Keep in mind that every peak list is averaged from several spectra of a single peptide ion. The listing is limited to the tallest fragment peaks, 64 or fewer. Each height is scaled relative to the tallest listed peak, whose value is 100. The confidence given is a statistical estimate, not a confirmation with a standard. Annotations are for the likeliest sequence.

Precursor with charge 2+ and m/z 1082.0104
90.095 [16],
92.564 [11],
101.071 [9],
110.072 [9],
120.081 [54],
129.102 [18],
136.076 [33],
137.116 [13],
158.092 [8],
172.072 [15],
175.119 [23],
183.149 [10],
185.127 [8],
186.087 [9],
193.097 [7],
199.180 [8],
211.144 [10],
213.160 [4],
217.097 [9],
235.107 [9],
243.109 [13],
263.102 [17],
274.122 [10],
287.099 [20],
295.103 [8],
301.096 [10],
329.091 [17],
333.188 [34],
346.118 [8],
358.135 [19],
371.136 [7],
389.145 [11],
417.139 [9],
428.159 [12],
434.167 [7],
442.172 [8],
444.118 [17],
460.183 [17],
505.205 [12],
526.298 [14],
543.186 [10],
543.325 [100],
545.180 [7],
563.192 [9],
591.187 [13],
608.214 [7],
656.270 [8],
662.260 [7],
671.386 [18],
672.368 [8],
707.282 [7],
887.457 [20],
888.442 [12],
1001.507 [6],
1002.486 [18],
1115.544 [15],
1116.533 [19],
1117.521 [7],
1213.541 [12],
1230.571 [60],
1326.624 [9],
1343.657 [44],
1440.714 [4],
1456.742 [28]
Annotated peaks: [(175.119, "y1"), (333.188, "y3"), (543.325, "y5"), (671.386, "y6"), (887.457, "y8"), (1002.486, "y9"), (1116.533, "y10"), (1230.571, "y11"), (1343.657, "y12"), (1456.742, "y13"), (263.102, "b2"), (434.167, "b4"), (505.205, "b5"), (608.214, "b6"), (707.282, "b7"), (158.092, "y1-17"), (526.298, "y5-17"), (1213.541, "y11-17"), (1326.624, "y12-17"), (417.139, "b4-17"), (591.187, "b6-17"), (235.107, "a2"), (172.072, "internal GN"), (183.149, "internal PI-28"), (186.087, "internal NA"), (211.144, "internal PI"), (213.160, "internal VL"), (243.109, "internal GNA"), (274.122, "internal ACV"), (287.099, "internal DGN"), (346.118, "internal GNAC"), (358.135, "internal DGNA"), (101.071, "Q immonium"), (120.081, "F immonium"), (1117.521, "y10 13C")]
First choice: FDGNACVLLNNN[+0.9840]SEQPIGTR, moderate, 65%; or FDGNACVLLNN[+0.9840]NSEQPIGTR, very weak, 15%; or FDGNACVLLN[+0.9840]NNSEQPIGTR, very weak, 15%
Same sequence; the site is what is uncertain.
Protein match: Large ribosomal subunit protein uL14 (rplN, P0ADY3) | Residues: 79-98 | Organism: Escherichia coli

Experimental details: organism=Escherichia coli. Fragmentation was carried out by HCD.